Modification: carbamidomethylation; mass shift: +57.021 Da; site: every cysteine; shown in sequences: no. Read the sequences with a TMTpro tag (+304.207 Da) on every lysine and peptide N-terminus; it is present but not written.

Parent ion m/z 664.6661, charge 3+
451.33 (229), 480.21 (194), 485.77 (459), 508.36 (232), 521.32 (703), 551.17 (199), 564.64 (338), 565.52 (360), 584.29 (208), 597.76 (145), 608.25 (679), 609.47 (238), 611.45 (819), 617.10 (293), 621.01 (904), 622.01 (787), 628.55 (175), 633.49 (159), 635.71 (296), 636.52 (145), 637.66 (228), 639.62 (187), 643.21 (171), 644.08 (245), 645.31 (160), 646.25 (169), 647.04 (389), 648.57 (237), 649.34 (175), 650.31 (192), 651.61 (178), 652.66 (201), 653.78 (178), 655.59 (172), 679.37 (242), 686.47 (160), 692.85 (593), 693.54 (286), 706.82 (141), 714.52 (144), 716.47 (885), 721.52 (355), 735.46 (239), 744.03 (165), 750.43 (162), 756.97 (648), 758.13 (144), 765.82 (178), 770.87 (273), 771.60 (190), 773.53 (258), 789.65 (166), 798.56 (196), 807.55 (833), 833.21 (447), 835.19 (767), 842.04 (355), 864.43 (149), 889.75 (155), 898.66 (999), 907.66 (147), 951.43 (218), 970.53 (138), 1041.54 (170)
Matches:
- YFAGNLASGGAAGATSLC	0.90
Modified residues: only the fixed ones | Chemical formula: C80[13C]7H135N21[15N]2O28S | Calculated mass: 1990.9743 Da | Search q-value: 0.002 | Measured neutral mass: 1990.976 Da | Residues whose order the peaks leave open: Y1-A3, G4-L6, T15-L17
Assigned peaks:
480.21  y4
551.17  y5
608.25  y6
679.37  y7
750.43  y8
864.43  y10
951.43  y11
686.47  b3
970.53  b6
1041.54  b7
692.85  b12++
721.52  b13++
756.97  b14++
907.66  b17++
842.04  b16-H2O++
898.66  b17-H2O++
807.55  b15++ or y9

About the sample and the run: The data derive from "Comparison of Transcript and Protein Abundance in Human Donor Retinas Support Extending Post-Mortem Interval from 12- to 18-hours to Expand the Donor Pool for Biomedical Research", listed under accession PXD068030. The sample analysed here came from Homo sapiens. Experimental condition: material: retina (macular punch inferior to fovea); mixed in multiplex: post-mortem interval 12 h and 18 h, 7 donors; fraction: high pH fraction 28% acetonitrile. The digest was prepared with trypsin. Mass spectrometer Orbitrap Eclipse, fragmentation CID. MS2 resolution: low (0.5 m/z tolerance).